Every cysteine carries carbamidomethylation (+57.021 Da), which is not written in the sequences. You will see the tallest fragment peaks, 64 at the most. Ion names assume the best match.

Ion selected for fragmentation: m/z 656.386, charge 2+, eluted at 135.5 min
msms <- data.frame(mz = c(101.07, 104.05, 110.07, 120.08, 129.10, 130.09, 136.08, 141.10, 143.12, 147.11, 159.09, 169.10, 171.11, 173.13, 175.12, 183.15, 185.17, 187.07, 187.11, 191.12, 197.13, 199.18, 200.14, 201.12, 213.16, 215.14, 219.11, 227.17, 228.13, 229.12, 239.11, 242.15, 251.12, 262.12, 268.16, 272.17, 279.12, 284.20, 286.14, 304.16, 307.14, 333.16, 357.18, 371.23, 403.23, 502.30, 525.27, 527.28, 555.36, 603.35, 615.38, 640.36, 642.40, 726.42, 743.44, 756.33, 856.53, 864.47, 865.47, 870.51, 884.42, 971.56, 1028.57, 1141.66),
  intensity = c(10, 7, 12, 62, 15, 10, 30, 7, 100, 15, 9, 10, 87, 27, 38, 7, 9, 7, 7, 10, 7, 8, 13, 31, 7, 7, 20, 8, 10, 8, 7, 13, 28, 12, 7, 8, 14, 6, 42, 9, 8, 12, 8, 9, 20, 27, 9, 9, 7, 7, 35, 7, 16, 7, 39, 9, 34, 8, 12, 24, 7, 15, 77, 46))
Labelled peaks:
175.12 → y1
304.16 → y2
403.23 → y3
502.30 → y4
615.38 → y5
743.44 → y6
856.53 → y7
971.56 → y8
1028.57 → y9
1141.66 → y10
171.11 → b2
284.20 → b3
726.42 → y6-NH3
143.12 → a2
185.17 → int. VL-CO
213.16 → int. VL
242.15 → int. LQ
286.14 → int. LGD
357.18 → int. DLQ
101.07 → imm Q
Interpretation: AVLGDLQIVVER
How sure: 99%
Not ruled out: none close
PTMs: none
Molecular formula: C58H102N16O18
Protein match: Transmembrane protein 115 (CELE_F11A10.6, Q9U3K1)
Taxon: Caenorhabditis elegans
Precursor neutral mass: 1310.757 Da

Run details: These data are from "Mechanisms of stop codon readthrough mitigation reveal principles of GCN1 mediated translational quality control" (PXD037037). Species listed for the study: Caenorhabditis elegans and Homo sapiens. The proteins had been digested by trypsin. Precursors were fragmented using HCD; instrument: Q Exactive HF.